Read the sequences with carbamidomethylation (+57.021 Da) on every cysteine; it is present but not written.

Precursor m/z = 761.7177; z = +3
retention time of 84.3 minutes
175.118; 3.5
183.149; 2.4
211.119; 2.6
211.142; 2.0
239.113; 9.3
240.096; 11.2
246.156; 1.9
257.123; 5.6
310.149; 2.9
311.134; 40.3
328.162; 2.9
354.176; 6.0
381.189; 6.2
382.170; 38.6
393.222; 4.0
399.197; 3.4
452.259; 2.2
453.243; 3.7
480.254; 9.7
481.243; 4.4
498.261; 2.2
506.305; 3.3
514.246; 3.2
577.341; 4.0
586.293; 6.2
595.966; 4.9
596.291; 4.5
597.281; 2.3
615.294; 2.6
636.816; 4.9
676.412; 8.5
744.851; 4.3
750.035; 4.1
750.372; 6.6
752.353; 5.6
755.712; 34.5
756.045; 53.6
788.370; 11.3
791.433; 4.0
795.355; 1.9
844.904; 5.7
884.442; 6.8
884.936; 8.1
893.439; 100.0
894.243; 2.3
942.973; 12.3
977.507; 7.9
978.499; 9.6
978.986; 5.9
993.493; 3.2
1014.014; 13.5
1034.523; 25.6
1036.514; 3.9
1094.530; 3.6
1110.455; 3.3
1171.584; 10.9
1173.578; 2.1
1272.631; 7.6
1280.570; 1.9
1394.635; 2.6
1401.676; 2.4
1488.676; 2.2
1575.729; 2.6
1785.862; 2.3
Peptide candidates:
* QQAAVPLSSETHGGEDVAIFAR (99%)
Calculated monoisotopic mass: 2282.1291 Da; Mass error: +0.9 ppm; Cleavages seen: 19 of 21; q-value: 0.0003; Source protein: Alkaline phosphatase (Alpi, F8VPQ6); Precursor neutral mass: 2282.131 Da
Fragment ions: 175.118 (y(1)) | 183.149 (int. PL-CO) | 211.142 (int. PL) | 239.113 (b(2)-H2O) | 240.096 (b(2)-NH3) | 246.156 (y(2)) | 257.123 (b(2)) | 310.149 (b(3)-H2O) | 311.134 (b(3)-NH3) | 328.162 (b(3)) | 381.189 (b(4)-H2O) | 382.170 (b(4)-NH3) | 393.222 (y(3)) | 399.197 (b(4)) | 480.254 (b(5)-H2O) | 481.243 (b(5)-NH3) | 498.261 (b(5)) | 506.305 (y(4)) | 514.246 (int. PLSSE) | 577.341 (y(5)) | 586.293 (y(11)++) | 615.294 (int. PLSSET) | 636.816 (y(12)++) | 676.412 (y(6)) | 744.851 (y(14)++) | 755.712 (parent-H2O+++) | 756.045 (parent-NH3+++) | 788.370 (y(15)++) | 791.433 (y(7)) | 795.355 (b(16)-H2O++) | 844.904 (y(16)++) | 884.442 (y(17)-H2O++) | 884.936 (y(17)-NH3++) | 893.439 (y(17)++) | 942.973 (y(18)++) | 977.507 (y(9)) | 978.499 (y(19)++) | 993.493 (b(10)-H2O) | 1014.014 (y(20)++) | 1034.523 (y(10)) | 1094.530 (b(11)-H2O) | 1171.584 (y(11)) | 1272.631 (y(12)) | 1401.676 (y(13)) | 1575.729 (y(15)) | 1785.862 (y(17))

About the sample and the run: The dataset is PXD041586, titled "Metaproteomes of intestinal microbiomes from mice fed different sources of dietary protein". Protease: trypsin. Acquired on Q Exactive HF with HCD.